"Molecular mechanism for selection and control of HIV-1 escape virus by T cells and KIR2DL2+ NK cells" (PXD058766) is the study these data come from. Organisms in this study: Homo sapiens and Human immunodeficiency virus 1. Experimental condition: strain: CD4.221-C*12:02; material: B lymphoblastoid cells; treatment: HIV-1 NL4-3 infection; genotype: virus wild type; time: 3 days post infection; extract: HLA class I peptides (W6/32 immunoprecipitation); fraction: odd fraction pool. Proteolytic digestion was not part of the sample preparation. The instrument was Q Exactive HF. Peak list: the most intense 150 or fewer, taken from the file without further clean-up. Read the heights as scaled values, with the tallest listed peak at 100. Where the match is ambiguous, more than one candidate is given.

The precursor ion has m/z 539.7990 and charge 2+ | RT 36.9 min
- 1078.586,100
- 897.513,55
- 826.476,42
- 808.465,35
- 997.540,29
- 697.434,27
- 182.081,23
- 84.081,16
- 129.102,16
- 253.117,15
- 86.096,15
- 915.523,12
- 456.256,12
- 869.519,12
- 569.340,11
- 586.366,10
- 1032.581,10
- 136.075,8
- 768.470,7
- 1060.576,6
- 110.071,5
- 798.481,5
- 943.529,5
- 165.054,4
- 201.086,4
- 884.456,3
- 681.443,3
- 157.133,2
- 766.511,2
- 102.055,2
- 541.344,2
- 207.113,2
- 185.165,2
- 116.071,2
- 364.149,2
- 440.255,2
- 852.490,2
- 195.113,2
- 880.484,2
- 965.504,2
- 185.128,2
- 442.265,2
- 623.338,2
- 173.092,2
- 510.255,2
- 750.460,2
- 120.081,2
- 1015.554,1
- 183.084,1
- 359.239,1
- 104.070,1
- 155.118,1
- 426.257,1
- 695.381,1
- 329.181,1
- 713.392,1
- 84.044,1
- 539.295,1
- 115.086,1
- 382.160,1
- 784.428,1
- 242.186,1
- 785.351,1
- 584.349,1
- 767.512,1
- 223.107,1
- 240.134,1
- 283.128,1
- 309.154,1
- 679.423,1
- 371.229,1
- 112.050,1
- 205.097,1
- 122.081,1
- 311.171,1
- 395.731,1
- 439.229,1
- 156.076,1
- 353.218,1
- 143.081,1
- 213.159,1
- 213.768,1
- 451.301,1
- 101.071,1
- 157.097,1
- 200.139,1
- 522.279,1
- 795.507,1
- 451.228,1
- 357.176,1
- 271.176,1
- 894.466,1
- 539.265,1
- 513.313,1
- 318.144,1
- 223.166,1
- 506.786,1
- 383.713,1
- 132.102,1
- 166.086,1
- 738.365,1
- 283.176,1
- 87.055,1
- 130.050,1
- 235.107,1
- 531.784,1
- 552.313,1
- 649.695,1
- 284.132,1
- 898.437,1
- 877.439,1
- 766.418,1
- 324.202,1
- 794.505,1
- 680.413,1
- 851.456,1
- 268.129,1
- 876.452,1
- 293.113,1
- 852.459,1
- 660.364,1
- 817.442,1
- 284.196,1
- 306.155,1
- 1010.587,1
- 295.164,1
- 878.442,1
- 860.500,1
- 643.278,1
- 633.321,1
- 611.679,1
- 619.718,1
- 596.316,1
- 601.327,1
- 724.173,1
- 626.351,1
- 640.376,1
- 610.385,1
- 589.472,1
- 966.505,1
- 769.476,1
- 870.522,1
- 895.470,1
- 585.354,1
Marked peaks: 182.08: y1; 253.12: y2; 382.16: y3; 510.26: y4; 623.34: y5; 738.37: y6; 894.47: y7; 965.50: y8; 185.13: b2; 456.26: b4; 569.34: b5; 697.43: b6; 826.48: b7; 897.51: b8; 235.11: y2-H2O; 364.15: y3-H2O; 876.45: y7-H2O; 877.44: y7-NH3; 324.20: b3-NH3; 439.23: b4-NH3; 552.31: b5-NH3; 679.42: b6-H2O; 680.41: b6-NH3; 808.47: b7-H2O; 880.48: b8-NH3; 440.26: b8-H2O²⁺; 157.13: a2; 541.34: a5; 798.48: a7; 869.52: a8; 1078.59: precursor; 173.09: int. EA-CO; 201.09: int. EA; 242.19: int. LK; 311.17: int. KEA-H2O; 329.18: int. KEA; 353.22: int. LKE-H2O; 371.23: int. LKE; 442.27: int. LKEA; 513.31: int. RDLK; 84.04: E-H2O immonium; 84.08: K-NH3 immonium; 86.10: L/I immonium; 102.06: E immonium; 136.08: Y immonium; 183.08: y1 13C; 870.52: a8 13C; 878.44: y7-NH3 13C; 895.47: y7 13C; 966.51: y8 13C
Likeliest peptide: LARDLKEAY, firm
Modifications: none | Theoretical neutral mass: 1077.5819 Da | Error: +1.5 ppm | Intensity explained: 71% | Stretches of unproven order: none